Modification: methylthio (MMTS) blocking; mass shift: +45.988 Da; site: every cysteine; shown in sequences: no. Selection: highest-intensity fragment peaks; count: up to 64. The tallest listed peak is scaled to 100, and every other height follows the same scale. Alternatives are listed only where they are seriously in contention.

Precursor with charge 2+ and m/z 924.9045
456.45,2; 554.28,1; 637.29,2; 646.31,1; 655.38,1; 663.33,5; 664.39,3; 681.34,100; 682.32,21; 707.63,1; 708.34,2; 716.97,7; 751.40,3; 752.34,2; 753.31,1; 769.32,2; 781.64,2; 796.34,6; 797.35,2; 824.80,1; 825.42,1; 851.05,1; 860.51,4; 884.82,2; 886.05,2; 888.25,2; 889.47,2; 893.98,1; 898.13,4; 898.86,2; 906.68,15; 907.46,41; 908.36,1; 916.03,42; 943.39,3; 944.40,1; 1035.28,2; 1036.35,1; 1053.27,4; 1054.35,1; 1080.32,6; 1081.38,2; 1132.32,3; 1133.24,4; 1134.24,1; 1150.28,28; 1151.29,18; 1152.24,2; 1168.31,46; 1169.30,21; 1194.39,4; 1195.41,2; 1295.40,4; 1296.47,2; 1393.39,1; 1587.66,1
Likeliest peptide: EASEHTNHFDPQGHSR - 99%
Modified residues: none
Formula: C76H109N27O28
Calculated mass: 1847.7935 Da
Bonds covered: 7 of 15
From protein: Nuclear protein 1 (BEMITA_LOCUS1209, A0A9N9ZXX4)
Position in protein: 33-48
Protein's organism: Bemisia tabaci
Neutral mass: 1847.794 Da
Labelled peaks:
681.34	y6
796.34	y7
943.39	y8
1080.32	y9
1194.39	y10
1295.40	y11
860.51	y15^2
1053.27	b9
1168.31	b10
663.33	y6-H2O
751.40	b7-H2O
888.25	b8-H2O
1150.28	b10-H2O
916.03	precursor-H2O^2
682.32	y6+i
797.35	y7+i
944.40	y8+i
1054.35	b9+i
1081.38	y9+i
1169.30	b10+i
1195.41	y10+i
1296.47	y11+i

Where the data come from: Taxonomy: Bemisia tabaci. Conditions of this sample: material: whole adult insects; medium: cotton seedlings. Proteolytic enzyme: trypsin. The peptides were measured on LTQ Orbitrap Velos. Fragment m/z values are accurate only to about 0.5.